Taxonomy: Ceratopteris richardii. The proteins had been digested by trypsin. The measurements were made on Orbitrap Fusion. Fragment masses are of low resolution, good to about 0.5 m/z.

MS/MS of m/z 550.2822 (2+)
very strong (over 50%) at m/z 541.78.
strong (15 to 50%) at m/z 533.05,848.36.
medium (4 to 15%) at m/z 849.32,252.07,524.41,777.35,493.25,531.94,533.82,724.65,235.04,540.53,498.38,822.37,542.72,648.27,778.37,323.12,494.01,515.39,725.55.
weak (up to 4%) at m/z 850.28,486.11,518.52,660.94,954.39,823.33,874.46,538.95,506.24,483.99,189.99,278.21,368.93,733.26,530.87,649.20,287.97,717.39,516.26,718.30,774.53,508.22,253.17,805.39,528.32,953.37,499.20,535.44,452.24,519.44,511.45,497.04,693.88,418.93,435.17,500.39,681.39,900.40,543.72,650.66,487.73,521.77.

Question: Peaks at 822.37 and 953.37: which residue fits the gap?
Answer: Observed 131.00, residue mass 131.04, matched to methionine (M).

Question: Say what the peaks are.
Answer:
278.21: y2 +MK
648.27: y6
777.35: y7 +E
848.36: y8 +A
493.25: y9++ +H
252.07: b2 +NH
323.12: b3 +A
822.37: b8
953.37: b9 +M
235.04: b2-NH3
533.05: b5-H2O
733.26: b7-H2O
649.20: y6 isotope
778.37: y7 isotope
823.33: b8 isotope
849.32: y8 isotope

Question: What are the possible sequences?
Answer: NHAEVSLAMK
Chance of being right: 99%